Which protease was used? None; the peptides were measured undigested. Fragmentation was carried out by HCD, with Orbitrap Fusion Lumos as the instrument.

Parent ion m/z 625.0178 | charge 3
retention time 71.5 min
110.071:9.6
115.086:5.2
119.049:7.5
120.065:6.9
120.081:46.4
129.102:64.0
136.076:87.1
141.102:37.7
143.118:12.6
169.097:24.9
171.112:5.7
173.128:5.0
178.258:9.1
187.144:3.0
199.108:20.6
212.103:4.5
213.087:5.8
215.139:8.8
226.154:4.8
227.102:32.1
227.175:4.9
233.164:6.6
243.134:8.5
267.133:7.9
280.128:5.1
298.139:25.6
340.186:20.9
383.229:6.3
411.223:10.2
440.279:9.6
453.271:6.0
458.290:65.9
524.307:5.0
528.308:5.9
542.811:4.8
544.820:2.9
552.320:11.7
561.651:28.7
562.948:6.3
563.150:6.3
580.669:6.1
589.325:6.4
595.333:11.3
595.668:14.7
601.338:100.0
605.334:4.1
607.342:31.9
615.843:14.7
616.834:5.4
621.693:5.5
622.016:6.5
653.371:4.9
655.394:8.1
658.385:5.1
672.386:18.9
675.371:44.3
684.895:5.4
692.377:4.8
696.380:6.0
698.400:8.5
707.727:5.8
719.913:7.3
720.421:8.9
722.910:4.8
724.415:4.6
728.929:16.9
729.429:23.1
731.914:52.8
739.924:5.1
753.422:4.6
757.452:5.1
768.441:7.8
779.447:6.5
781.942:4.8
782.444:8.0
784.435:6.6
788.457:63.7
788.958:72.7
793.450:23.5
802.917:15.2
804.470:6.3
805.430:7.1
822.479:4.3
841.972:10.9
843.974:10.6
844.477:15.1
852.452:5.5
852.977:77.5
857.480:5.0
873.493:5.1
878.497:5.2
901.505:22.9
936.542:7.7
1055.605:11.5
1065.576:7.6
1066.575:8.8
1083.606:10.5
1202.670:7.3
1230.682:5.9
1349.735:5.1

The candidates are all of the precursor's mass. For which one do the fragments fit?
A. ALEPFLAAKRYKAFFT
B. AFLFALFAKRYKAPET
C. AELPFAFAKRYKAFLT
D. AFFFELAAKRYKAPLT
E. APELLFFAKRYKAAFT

Answer: E

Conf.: confident, 99%
Assignments: 120.07 (y1+) | 267.13 (y2+) | 1055.61 (y9+) | 528.31 (y9++) | 1202.67 (y10+) | 1349.74 (y11+) | 675.37 (y11++) | 731.91 (y12++) | 788.46 (y13++) | 852.98 (y14++) | 901.51 (y15++) | 601.34 (y15+++) | 169.10 (b2+) | 298.14 (b3+) | 411.22 (b4+) | 524.31 (b5+) | 768.44 (b13++) | 722.91 (y12-H2O++) | 779.45 (y13-H2O++) | 843.97 (y14-H2O++) | 280.13 (b3-H2O+) | 653.37 (b6-H2O+) | 724.42 (b12-NH3++) | 141.10 (a2+) | 383.23 (a4+) | 340.19 (internal-PEL) | 453.27 (internal-PELL) | 120.08 (imm(F)) | 136.08 (imm(Y)) | 788.96 (y13++ 13C) | 844.48 (y14-H2O++ 13C)